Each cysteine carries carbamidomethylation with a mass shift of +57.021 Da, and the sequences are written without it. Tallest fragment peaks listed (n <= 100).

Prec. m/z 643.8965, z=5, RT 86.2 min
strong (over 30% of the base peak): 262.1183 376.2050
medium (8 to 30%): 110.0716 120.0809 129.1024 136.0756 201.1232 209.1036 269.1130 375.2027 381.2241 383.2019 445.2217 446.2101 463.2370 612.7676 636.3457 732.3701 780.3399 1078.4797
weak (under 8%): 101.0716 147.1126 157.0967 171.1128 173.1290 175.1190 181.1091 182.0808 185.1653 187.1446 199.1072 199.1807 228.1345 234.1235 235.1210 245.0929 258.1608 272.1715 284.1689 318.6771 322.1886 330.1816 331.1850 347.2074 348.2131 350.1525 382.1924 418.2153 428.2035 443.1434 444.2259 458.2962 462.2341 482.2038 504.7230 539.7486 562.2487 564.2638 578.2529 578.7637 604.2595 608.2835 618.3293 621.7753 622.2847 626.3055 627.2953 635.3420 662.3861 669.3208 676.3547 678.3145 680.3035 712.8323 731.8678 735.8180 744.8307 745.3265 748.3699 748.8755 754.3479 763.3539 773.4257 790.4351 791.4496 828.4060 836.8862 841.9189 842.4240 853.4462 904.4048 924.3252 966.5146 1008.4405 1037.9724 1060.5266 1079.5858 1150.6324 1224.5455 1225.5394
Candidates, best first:
  TPSELHNDNFSLSTIAEGSHPN(+0.98)DDPSAPHK [90%]
PTMs: deamidation on N22; Calculated monoisotopic mass: 3214.4439 Da; Precursor mass error: +0.7 ppm; Explained intensity: 30%; From protein: Isoform 2 of Chondroitin sulfate proteoglycan 5 (Cspg5, Q71M36-2); Precursor neutral mass: 3214.446 Da; Residues the ladder does not order: T1-P2, S3-N9, S13-T14, G18-S19, P21-D24, P25-A27
Peak assignments: immonium H = 110.0716, immonium F = 120.0809, y1-H2O+ = 129.1024, y1+ = 147.1126, a2+ = 171.1128, b2+ = 199.1072, y2+ = 284.1689, y6++ = 318.6771, y3+ = 381.2241, internal PN(+0.98)DD = 443.1434, internal NFSL = 462.2341, y9-H2O++ = 482.2038, b9++ = 504.7230, y10++ = 539.7486, b10++ = 578.2529, y11++ = 608.2835, b11-H2O++ = 612.7676, y6-H2O+ = 618.3293, b11++ = 621.7753, y6+ = 636.3457, b12-H2O++ = 669.3208, b12++ = 678.3145, y13++ = 680.3035, b13-H2O++ = 712.8323, y14-H2O++ = 735.8180, y14++ = 744.8307, y14++ isotope = 745.3265, b14-H2O++ = 763.3539, y15++ = 780.3399, y16++ = 836.8862, b9+ = 1008.4405, y10+ = 1078.4797, b11-H2O+ = 1224.5455, b11-H2O+ isotope = 1225.5394

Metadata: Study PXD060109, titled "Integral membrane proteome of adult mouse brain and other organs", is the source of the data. The origin of the sample is Mus musculus. The sample: genotype: wild type; material: forebrain; extract: integral membrane fraction (carbonate-extracted); time: adult. The digestion used trypsin.